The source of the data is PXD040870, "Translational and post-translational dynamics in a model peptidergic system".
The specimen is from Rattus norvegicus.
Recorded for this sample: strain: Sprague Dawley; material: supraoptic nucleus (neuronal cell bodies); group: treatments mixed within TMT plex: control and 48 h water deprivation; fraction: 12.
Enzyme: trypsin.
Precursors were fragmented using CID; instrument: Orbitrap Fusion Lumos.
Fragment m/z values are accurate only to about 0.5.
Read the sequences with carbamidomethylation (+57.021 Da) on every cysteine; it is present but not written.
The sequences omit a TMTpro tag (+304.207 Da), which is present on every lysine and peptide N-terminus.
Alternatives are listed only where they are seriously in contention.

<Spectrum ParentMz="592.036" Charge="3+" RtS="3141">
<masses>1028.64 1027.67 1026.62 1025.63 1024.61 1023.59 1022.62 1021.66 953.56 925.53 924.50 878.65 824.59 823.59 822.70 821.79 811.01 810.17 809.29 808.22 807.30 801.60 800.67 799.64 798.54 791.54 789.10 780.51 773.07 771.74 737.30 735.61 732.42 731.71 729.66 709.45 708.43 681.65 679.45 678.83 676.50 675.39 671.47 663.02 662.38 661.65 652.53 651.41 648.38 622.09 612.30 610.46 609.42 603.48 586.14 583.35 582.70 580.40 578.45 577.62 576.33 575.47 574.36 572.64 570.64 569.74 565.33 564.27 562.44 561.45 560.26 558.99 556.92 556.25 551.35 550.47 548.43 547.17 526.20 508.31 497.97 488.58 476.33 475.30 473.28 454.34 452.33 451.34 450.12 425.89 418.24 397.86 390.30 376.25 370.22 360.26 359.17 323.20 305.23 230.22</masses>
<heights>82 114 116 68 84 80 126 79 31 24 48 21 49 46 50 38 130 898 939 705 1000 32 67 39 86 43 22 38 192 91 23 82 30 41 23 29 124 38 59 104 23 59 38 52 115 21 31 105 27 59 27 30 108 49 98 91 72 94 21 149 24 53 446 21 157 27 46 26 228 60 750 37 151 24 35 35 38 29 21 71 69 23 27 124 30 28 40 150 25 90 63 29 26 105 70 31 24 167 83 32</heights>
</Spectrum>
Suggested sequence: LKGSEAEK (confidence 90%)
Modifications: only the fixed ones | Elemental formula: C60[13C]21H139N13[15N]6O23 | Calculated mass: 1773.0818 Da | Precursor neutral mass: 1773.086 Da | Order not fixed by the main ion series: G3-S4
Labelled peaks: 418.24 (b(1)), 425.89 (b(2)^2 or y(5)-17^2), 451.34 (y(1)), 452.33 (y(1) M+1), 562.44 (b(5)^2 or y(2)-18), 580.40 (y(2)), 586.14 (parent-18^3), 651.41 (y(3)), 652.53 (y(3) M+1), 662.38 (b(7)^2), 678.83 (y(7)^2), 780.51 (y(4)), 924.50 (y(6)), 925.53 (y(6) M+1)